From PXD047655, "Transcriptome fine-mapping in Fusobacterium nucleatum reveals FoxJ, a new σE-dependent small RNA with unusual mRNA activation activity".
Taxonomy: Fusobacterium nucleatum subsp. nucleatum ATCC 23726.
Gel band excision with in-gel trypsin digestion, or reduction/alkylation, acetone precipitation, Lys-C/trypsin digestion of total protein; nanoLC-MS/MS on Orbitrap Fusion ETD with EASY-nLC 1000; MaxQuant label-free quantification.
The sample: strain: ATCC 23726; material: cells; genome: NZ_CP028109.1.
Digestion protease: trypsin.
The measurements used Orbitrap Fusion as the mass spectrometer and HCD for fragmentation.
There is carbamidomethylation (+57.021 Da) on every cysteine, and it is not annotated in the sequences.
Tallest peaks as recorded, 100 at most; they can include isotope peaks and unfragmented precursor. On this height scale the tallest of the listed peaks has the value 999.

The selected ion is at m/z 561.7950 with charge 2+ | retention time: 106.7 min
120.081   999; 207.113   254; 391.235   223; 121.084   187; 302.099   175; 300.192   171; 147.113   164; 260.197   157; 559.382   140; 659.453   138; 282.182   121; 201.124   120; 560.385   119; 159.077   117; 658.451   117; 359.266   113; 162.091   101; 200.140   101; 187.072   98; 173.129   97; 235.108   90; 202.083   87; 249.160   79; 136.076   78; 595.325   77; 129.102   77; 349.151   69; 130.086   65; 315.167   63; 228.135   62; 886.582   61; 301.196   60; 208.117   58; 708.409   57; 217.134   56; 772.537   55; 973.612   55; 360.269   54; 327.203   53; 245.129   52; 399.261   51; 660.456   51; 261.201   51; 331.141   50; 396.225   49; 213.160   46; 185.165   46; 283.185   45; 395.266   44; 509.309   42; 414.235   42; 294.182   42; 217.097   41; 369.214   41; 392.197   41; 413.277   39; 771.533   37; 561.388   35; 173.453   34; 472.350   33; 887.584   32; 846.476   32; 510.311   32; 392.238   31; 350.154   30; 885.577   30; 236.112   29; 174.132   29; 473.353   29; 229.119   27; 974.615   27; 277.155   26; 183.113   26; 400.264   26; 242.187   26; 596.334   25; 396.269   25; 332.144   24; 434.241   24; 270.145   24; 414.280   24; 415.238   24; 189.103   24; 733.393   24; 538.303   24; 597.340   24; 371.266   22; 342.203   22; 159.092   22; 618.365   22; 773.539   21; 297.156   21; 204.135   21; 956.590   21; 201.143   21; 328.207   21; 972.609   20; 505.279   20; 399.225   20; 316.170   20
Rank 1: DADLIGFPFK, probability 99%
Mods: none
Chemical formula: C54H79N11O15
Theoretical neutral mass: 1121.5757 Da
Mass error: -0.2 ppm
Matched intensity: 36%
Bonds covered: 8 of 9
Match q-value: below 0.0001
Source protein: Proline--tRNA ligase (proS, Q8RIE2)
Position in protein: 517-526
Labelled peaks:
120.081 → immonium F
121.084 → immonium F isotope
129.102 → y1-H2O+
130.086 → y1-NH3+
147.113 → y1+
159.077 → a2+
187.072 → b2+
277.155 → y2-NH3+
294.182 → y2+
302.099 → b3+
342.203 → int DLI
391.235 → y3+
392.197 → int FPF
392.238 → y3+ isotope
399.225 → int DLIG
415.238 → int IGFP
538.303 → y4+
595.325 → y5+
708.409 → y6+
Further peaks fit a co-eluting peptide: FSNLVSIVLK, 2+, precursor 560.34. Ions: b2+ 235.108, y2+ 260.197, b3+ 349.151, y3+ 359.266, y4+ 472.350, y5+ 559.382, y6+ 658.451, y7+ 771.533, y8+ 885.577, y9+ 972.609